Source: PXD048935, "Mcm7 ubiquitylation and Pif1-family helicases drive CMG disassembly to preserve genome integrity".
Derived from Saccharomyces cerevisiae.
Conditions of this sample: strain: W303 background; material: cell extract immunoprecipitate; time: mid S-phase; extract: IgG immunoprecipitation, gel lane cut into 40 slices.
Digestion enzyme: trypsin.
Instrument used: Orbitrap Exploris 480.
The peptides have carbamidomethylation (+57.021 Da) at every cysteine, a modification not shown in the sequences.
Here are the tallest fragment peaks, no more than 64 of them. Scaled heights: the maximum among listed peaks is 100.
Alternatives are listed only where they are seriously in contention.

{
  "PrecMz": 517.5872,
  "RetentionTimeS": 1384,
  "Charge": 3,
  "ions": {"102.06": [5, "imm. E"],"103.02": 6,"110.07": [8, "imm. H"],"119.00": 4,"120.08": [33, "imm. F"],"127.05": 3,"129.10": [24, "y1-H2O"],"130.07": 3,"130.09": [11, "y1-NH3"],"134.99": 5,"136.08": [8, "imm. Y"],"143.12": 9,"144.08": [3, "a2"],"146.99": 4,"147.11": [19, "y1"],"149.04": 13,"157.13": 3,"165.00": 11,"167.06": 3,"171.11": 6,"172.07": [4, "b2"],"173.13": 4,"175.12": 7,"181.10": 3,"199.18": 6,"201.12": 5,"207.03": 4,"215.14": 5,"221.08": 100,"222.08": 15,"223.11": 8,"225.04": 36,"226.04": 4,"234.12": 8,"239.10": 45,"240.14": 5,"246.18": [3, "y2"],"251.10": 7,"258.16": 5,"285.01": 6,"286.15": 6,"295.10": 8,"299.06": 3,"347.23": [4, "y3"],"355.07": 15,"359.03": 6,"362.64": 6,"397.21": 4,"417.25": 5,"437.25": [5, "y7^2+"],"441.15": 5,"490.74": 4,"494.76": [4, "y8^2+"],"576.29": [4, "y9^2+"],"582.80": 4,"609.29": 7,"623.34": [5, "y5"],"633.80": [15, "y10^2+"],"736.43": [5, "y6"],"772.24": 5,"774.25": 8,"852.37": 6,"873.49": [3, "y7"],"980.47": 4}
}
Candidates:
#1 NGLDYDHLFETVK: almost certain
Chemical formula: C70H103N17O23
Error: -1.0 ppm
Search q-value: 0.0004
Protein: Cullin-8 (RTT101, P47050)
Position in protein: 795-807
Taxon: Saccharomyces cerevisiae